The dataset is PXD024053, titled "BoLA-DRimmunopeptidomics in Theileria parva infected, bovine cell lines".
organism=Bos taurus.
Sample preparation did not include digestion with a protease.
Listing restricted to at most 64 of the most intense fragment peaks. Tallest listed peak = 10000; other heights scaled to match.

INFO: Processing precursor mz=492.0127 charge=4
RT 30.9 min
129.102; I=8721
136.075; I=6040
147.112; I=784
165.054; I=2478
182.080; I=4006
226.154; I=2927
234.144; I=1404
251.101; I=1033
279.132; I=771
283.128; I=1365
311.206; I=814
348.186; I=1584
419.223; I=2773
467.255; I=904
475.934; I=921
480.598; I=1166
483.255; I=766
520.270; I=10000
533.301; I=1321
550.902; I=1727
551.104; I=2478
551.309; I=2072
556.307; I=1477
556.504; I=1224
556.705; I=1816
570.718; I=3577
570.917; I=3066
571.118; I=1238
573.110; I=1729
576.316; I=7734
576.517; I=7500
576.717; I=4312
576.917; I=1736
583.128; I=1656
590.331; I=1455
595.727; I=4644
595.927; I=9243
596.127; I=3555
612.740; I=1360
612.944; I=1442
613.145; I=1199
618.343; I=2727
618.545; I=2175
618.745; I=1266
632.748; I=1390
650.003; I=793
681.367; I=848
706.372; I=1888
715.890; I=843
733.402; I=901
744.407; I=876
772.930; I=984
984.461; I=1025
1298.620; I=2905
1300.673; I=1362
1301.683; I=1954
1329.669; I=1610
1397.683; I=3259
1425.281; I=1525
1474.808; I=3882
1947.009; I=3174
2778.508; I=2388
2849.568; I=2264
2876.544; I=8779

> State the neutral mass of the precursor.
A neutral mass of 1964.022 Da follows from (m/z − 1.00728) × 4.

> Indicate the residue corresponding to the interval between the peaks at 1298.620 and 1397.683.
The residue matching the gap of 99.063 is valine (V), residue mass 99.068.

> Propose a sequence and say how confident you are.
1. QTPKIVADKDYSVTANSK	99%

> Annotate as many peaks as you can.
129.10  y1-H2O
136.08  imm Y
147.11  y1
234.14  y2
348.19  y3
419.22  y4
520.27  y5
706.37  y7
984.46  y9
1298.62  y12
1329.67  b12-NH3
1397.68  y13